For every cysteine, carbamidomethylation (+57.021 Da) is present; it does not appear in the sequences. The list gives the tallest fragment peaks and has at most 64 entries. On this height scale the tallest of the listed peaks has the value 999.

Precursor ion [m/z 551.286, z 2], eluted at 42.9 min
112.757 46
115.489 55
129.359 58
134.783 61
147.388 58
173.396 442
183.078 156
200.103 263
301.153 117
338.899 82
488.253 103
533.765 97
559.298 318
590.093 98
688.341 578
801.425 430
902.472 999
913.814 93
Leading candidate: AQTLEANQAR
Conf.: 0.99
PTMs: none
Elemental formula: C44H76N16O17
Matched intensity: 71%
Backbone bonds with an ion: 4 of 9
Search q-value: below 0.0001
Protein: Large ribosomal subunit protein uL22 (rplV, A0A0D8FYR1)
Peak assignments:
183.08 b2-NH3
200.10 b2
301.15 b3
559.30 y5
688.34 y6
801.43 y7
902.47 y8

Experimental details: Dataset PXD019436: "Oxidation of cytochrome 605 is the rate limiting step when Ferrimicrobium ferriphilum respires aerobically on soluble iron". The sample was prepared from Ferrimicrobium acidiphilum DSM 19497. Recorded for this sample: run type: fraction series; strain: DSM 19497; material: cells; fraction: basic reverse phase fraction 01. The enzyme used for digestion was trypsin. Setup: Orbitrap Fusion, HCD.